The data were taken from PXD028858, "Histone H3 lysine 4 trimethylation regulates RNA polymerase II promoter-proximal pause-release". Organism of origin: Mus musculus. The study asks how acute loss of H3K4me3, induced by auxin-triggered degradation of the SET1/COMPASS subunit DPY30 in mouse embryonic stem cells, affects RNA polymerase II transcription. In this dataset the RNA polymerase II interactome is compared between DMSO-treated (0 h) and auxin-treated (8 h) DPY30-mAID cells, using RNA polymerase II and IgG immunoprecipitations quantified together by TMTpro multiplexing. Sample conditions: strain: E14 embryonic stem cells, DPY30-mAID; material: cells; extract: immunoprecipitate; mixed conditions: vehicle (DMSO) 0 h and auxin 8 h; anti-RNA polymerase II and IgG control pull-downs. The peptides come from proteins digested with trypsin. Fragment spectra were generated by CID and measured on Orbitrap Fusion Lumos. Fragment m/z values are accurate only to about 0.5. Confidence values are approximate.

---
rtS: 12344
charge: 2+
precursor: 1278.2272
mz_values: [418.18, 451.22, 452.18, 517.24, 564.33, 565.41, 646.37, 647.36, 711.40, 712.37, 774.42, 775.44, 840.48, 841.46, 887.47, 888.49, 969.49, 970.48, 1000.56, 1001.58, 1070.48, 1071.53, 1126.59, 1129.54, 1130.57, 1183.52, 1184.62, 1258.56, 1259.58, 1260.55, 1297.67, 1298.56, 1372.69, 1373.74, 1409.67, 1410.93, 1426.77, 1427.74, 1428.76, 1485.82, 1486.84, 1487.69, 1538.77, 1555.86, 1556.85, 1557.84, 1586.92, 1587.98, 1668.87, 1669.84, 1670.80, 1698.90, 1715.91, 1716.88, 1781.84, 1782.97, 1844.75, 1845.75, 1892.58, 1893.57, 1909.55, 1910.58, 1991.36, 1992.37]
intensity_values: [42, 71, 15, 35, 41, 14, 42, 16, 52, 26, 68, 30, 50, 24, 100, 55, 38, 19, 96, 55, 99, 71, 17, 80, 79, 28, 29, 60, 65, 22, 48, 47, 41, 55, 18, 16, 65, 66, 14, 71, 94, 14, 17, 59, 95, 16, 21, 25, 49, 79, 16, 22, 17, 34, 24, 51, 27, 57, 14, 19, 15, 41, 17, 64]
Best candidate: (tmtpro)-IVEQLLEENITEEFLK(tmtpro), probability 0.99
Modified residues: a TMTpro tag on the N-terminus and a TMTpro tag on K16; Molecular formula: C104[13C]14H193N21[15N]4O36; Backbone bonds with an ion: 15 of 15; Organism: Mus musculus; Residues whose order the peaks leave open: none
Ion assignments: 887.47 (b5); 1070.48 (y6); 1000.56 (b6); 1129.54 (b7); 1071.53 (y6 isotope); 1485.82 (b10); 451.22 (y1); 774.42 (b4); 1427.74 (y9 isotope); 1426.77 (y9); 1258.56 (b8); 1555.86 (y10); 888.49 (b5 isotope); 1001.58 (b6 isotope); 711.40 (y3); 840.48 (y4); 1668.87 (y11); 1297.67 (y8); 1298.56 (y8 isotope); 646.37 (b3); 418.18 (b1); 564.33 (y2); 1372.69 (b9); 969.49 (y5); 517.24 (b2); 775.44 (b4 isotope); 1183.52 (y7); 712.37 (y3 isotope); 1587.98 (b11 isotope); 1781.84 (y12); 841.46 (y4 isotope); 1698.90 (b12-NH3); 1586.92 (b11); 970.48 (y5 isotope); 1409.67 (y9-NH3); 1538.77 (y10-NH3); 1715.91 (b12); 647.36 (b3 isotope); 452.18 (y1 isotope); 565.41 (y2 isotope)